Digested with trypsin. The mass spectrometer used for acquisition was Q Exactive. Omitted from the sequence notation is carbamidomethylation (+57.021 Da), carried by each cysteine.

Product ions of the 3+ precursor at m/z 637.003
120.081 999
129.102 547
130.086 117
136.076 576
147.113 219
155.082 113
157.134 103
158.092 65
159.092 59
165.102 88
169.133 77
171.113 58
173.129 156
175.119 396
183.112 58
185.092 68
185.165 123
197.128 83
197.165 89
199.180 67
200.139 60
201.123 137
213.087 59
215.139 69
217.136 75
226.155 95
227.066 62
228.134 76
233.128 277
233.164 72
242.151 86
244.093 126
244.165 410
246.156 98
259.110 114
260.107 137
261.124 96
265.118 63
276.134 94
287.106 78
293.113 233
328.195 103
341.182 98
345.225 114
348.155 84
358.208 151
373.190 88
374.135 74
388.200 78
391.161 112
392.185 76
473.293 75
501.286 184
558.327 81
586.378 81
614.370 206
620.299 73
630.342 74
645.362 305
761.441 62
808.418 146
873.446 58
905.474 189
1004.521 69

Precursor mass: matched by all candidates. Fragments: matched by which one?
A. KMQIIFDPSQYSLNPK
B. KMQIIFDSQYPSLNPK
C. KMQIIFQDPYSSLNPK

Best fit: C
Counting the matched b and y ions gives 8 for A, 9 for B and 12 for C.

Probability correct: 99%
Peak labels: 120.08 is imm. F, 136.08 is imm. Y, 129.10 is y1-H2O, 244.17 is y2, 645.36 is y6, 233.13 is internal PY-CO, 147.11 is y1, 614.37 is b5, 905.47 is y8, 501.29 is b4, 173.13 is internal SL-CO, 358.21 is y3, 808.42 is y7, 201.12 is internal SL, 260.11 is internal MQ, 244.09 is internal QD, 130.09 is y1-NH3, 391.16 is internal FQD, 341.18 is y3-NH3, 261.12 is internal PY, 226.16 is y2-H2O, 276.13 is internal FQ, 373.19 is internal MQI, 242.15 is internal QI, 348.16 is internal PYS, 558.33 is y5, 586.38 is a5, 388.20 is b3, 228.13 is internal LN, 473.29 is a4, 1004.52 is b8, 185.09 is internal DP-CO, 761.44 is b6, 200.14 is internal LN-CO, 213.09 is internal DP, 183.11 is internal SL-H2O